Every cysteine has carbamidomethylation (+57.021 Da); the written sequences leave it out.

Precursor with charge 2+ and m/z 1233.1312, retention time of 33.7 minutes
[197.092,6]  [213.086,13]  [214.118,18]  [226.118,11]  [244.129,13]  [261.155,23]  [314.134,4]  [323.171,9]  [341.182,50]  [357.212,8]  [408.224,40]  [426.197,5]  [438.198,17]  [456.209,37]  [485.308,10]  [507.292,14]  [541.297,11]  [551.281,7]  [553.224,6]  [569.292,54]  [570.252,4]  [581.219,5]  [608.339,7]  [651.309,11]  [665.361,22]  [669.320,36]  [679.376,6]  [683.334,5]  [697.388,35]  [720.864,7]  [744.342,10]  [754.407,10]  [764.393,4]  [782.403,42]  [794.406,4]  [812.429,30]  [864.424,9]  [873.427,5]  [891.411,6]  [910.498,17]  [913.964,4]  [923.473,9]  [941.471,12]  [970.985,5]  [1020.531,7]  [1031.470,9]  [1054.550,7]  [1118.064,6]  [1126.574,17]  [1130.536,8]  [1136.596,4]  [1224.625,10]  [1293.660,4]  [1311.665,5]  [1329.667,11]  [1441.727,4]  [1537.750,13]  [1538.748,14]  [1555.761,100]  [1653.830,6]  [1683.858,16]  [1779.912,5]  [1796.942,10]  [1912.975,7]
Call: VNPDKDLKPESSTLEFGTVFNK - 0.99
Mods: none
Theoretical neutral mass: 2464.2486 Da
Precursor error: -0.3 ppm
Share of listed intensity explained: 82%
From protein: PKD domain containing protein (Fjoh_1410, A5FK25)
Protein's organism: Flavobacterium johnsoniae
Identified fragments: {"1555.761": "y(14)", "569.292": "internal PDKDL", "341.182": "internal PDK", "782.403": "b(7)", "408.224": "y(3)", "456.209": "internal PDKD", "669.320": "b(6)", "697.388": "internal PDKDLK", "812.429": "y(7)", "261.155": "y(2)", "665.361": "y(6)", "214.118": "b(2)", "910.498": "b(8)", "1126.574": "y(20)++", "1683.858": "y(15)", "1538.748": "y(14)-NH3", "507.292": "y(4)", "244.129": "y(2)-NH3", "213.086": "internal PD", "1537.750": "y(14)-H2O", "941.471": "y(8)", "651.309": "b(6)-H2O", "1329.667": "y(12)", "754.407": "a(7)", "1224.625": "precursor-NH3++", "485.308": "internal KDLK", "1796.942": "y(16)", "357.212": "internal KDL", "1020.531": "y(18)++", "608.339": "y(5)", "1054.550": "y(9)", "1653.830": "b(15)", "1118.064": "y(20)-NH3++", "197.092": "b(2)-NH3", "1311.665": "y(12)-H2O", "1779.912": "y(16)-NH3", "426.197": "b(4)", "970.985": "b(18)-H2O++", "1136.596": "b(10)", "314.134": "internal PES", "764.393": "b(7)-H2O"}

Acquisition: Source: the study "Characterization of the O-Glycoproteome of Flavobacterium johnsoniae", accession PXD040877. The sample was sourced from Flavobacterium johnsoniae UW101. Recorded for this sample: strain: UW101; extract: SDS-PAGE gel bands, trypsin digest. Enzyme: trypsin. The instrument used was Orbitrap Fusion Lumos.